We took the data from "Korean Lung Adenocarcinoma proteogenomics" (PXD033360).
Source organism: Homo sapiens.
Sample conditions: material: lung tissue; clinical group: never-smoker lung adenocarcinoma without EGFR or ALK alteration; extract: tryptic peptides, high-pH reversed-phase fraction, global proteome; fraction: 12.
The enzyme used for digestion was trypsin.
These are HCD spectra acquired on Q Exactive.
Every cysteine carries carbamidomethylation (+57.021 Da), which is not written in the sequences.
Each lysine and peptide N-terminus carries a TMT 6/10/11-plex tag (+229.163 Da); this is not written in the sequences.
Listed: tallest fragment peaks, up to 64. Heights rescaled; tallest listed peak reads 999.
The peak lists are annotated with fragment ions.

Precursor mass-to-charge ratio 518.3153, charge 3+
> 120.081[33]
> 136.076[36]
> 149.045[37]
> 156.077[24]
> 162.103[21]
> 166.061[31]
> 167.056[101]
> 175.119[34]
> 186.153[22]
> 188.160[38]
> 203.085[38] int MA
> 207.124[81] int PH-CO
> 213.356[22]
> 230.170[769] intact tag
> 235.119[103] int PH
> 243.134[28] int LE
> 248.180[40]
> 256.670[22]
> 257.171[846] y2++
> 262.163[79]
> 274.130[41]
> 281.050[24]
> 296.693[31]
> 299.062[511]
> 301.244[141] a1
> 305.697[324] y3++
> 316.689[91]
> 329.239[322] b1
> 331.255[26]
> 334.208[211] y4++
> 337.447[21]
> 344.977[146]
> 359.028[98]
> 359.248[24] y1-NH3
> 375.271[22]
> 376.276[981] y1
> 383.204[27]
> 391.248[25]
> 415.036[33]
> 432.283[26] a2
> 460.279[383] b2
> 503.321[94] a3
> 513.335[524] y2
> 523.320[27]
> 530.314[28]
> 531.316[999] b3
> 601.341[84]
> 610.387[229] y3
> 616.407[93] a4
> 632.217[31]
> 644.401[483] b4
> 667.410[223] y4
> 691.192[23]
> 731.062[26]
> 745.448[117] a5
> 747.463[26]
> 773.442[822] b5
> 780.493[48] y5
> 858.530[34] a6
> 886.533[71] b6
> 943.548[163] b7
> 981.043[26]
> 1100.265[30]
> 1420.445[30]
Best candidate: VMALELGPHK (confidence 99%)
Molecular formula: C65[13C]8H123N15[15N]2O17S
Theoretical neutral mass: 1551.9213 Da
Error: +1.8 ppm
Explained intensity: 81%
Backbone bonds with an ion: 9 of 9
Neutral mass: 1551.924 Da
Order taken from the database: none